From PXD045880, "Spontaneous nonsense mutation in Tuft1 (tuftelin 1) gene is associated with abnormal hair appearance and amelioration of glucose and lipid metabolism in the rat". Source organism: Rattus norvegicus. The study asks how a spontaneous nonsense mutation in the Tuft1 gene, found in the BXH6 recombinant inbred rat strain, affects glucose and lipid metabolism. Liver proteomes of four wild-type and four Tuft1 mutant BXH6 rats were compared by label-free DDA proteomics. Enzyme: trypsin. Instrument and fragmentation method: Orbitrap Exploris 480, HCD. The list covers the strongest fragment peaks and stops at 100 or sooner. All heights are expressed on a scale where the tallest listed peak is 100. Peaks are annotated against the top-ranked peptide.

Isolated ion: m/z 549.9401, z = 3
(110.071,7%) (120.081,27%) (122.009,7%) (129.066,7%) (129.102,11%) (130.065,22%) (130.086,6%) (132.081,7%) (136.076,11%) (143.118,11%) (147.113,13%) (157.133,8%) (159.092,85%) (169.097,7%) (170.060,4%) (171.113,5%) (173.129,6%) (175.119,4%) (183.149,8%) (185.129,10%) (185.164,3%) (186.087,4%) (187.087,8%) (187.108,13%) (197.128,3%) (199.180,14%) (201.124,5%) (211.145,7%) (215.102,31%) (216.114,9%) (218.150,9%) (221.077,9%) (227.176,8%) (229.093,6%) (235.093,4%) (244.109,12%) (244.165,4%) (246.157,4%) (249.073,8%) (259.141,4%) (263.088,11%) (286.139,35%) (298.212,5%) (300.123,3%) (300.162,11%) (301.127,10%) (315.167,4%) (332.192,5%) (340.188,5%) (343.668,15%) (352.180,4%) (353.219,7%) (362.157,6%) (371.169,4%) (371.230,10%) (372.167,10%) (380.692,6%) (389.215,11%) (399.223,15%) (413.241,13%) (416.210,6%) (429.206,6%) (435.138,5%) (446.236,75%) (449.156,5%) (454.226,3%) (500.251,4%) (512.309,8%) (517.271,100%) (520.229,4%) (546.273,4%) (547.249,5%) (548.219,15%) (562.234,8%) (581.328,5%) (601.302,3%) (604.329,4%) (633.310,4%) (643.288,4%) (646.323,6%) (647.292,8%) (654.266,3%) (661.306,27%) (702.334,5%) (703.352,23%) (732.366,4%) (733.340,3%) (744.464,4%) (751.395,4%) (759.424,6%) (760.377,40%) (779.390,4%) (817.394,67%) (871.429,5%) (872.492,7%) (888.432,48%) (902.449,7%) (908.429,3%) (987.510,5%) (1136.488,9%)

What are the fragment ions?
129.066 -> int. AG, 129.102 -> y1-H2O, 130.086 -> y1-NH3, 143.118 -> int. VA-CO, 147.113 -> y1, 157.133 -> int. AI-CO, 159.092 -> immonium W, 171.113 -> int. VA, 185.129 -> int. AI, 186.087 -> int. NA, 187.108 -> a2, 199.180 -> int. IL-CO, 201.124 -> y2-NH3, 215.102 -> b2, 216.114 -> int. GW-CO, 218.150 -> y2, 221.077 -> int. C[Methylthio]V-CO, 227.176 -> int. IL, 229.093 -> int. GGN, 235.093 -> int. LC[Methylthio]-CO, 244.109 -> int. GW, 249.073 -> int. C[Methylthio]V, 259.141 -> y6²⁺, 263.088 -> int. LC[Methylthio], 286.139 -> b3, 298.212 -> int. AIL, 301.127 -> int. GGW, 315.167 -> y3-NH3, 332.192 -> y3, 343.668 -> y7-NH3²⁺, 352.180 -> y7²⁺, 362.157 -> int. LC[Methylthio]V, 371.230 -> a4, 372.167 -> int. AGGW, 380.692 -> y8²⁺, 389.215 -> y4, 399.223 -> b4, 413.241 -> int. DAIL, 429.206 -> y5-NH3, 446.236 -> y5, 500.251 -> y6-NH3, 512.309 -> b5, 517.271 -> y6, 633.310 -> a6, 643.288 -> b6-H2O, 661.306 -> b6, 703.352 -> y7, 760.377 -> b7, 817.394 -> y9, 888.432 -> b9, 987.510 -> y11, 1136.488 -> y12

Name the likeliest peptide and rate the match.
VDAILC[Methylthio]VAGGWAGGNAK 0.99

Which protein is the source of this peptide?
Dihydropteridine reductase (Qdpr, P11348), residues 77 to 93.

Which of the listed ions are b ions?
b2, b3, b4, b5, b6, b7 and b9.

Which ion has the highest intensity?
The peak at m/z 517.271 belongs to y6, i.e. the last 6 residues (AGGNAK), charge 1+.

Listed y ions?
y1, y2, y3, y4, y5, y6, y7, y8, y9, y11 and y12.